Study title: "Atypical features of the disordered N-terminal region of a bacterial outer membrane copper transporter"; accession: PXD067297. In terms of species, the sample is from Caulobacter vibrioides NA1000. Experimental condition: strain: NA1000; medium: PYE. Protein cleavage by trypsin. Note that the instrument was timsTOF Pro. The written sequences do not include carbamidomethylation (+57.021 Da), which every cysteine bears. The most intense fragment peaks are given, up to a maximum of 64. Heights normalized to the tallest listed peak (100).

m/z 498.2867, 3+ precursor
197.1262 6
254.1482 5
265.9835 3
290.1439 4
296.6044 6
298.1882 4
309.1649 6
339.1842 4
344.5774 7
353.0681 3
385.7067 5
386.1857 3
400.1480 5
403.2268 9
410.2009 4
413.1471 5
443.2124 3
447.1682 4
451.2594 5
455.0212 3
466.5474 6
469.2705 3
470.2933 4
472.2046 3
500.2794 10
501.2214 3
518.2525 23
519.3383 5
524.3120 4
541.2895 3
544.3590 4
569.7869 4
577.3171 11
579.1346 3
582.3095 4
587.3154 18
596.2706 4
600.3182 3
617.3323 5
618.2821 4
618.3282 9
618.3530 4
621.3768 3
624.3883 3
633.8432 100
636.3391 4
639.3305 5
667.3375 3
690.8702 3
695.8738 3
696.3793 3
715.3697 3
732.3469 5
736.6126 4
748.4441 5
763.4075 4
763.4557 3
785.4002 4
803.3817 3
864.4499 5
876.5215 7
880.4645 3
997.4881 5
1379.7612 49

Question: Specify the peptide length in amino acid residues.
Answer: Number of residues: 13.

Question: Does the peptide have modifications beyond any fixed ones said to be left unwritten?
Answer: Negative.

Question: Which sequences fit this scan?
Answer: LILRPPADVDLDR
Match probability: 0.99

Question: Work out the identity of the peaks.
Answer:
m/z 290.1439: y2
m/z 309.1649: y5++
m/z 403.2268: y3
m/z 443.2124: int DVDL
m/z 501.2214: y4-NH3
m/z 518.2525: y4
m/z 633.8432: y11++
m/z 732.3469: y6
m/z 803.3817: y7
m/z 876.5215: b8
m/z 997.4881: y9
m/z 1379.7612: y12

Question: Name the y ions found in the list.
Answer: y2, y3, y4, y5, y6, y7, y9, y11 and y12.

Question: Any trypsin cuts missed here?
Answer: No site was missed.